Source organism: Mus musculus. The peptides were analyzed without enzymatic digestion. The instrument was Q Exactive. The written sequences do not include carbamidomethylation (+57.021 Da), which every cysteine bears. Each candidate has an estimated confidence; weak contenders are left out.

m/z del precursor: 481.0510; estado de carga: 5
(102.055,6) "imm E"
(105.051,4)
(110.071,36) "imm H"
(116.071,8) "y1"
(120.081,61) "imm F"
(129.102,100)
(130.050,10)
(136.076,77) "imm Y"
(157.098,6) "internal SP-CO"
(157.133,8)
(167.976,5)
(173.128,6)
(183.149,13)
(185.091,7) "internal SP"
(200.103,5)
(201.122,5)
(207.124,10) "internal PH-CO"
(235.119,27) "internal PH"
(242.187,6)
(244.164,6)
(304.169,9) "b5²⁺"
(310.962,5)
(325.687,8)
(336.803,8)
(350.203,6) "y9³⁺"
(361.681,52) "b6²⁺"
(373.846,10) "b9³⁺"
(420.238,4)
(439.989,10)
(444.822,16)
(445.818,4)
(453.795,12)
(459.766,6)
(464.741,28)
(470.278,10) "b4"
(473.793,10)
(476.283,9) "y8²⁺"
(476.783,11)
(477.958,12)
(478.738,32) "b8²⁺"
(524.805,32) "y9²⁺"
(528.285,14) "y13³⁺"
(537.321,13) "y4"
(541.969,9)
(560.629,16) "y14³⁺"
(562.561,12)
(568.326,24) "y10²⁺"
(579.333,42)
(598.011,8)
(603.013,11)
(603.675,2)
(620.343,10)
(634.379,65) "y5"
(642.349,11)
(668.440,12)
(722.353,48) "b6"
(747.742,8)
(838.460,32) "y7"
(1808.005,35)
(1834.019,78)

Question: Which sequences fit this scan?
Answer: ARELHDPHYFSPIGFPHKRP
Confidence: confident

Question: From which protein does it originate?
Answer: Clusterin (Clu, Q06890), residues 196 to 215.